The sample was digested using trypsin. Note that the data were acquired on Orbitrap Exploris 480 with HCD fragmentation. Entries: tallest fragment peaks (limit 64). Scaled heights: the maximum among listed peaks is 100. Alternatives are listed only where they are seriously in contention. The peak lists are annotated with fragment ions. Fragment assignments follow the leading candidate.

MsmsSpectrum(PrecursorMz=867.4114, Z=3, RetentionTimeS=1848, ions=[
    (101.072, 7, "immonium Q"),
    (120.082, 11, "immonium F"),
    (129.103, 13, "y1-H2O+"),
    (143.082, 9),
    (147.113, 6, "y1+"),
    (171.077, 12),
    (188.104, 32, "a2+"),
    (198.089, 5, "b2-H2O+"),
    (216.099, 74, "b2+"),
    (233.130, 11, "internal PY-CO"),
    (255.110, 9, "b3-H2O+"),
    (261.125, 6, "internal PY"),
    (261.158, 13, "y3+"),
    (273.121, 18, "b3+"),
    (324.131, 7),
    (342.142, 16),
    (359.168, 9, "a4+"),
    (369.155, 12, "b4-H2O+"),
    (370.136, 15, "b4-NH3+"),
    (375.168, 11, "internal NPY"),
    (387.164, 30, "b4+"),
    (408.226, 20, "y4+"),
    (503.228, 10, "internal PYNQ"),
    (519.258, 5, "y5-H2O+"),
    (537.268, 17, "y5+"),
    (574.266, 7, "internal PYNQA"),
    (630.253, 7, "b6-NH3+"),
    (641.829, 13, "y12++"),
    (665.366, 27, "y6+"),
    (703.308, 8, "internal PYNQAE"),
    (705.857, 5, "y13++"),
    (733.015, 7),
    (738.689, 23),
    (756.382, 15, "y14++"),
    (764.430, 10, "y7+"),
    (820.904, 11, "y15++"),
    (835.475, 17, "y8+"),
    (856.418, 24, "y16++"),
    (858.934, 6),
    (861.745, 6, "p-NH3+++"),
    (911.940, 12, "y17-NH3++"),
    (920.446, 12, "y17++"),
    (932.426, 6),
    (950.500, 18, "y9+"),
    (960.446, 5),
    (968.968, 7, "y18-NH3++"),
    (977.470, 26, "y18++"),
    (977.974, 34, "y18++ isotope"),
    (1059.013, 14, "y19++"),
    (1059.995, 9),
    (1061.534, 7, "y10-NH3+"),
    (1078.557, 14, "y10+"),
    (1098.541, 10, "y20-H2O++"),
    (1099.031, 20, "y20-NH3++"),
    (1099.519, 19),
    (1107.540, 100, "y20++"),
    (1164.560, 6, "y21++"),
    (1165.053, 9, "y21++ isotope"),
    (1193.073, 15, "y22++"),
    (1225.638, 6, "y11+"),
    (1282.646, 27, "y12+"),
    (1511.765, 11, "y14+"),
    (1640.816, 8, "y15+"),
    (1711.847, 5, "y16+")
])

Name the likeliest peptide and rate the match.
1. NTGNPYNQAETQGFQDAVKEFGGK | 99%

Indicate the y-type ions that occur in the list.
y1, y3, y4, y5, y6, y7, y8, y9, y10, y11, y12, y13, y14, y15, y16, y17, y18, y19, y20, y21 and y22.

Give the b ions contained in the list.
b2, b3 and b4.

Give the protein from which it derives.
Rhamnose ABC transporter, rhamnose-binding protein (DEACI_1981, A0A8S0Y2X0), residues 55 to 78.

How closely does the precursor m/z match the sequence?
The m/z should be 867.4052 in theory, so the error is +7.1 ppm.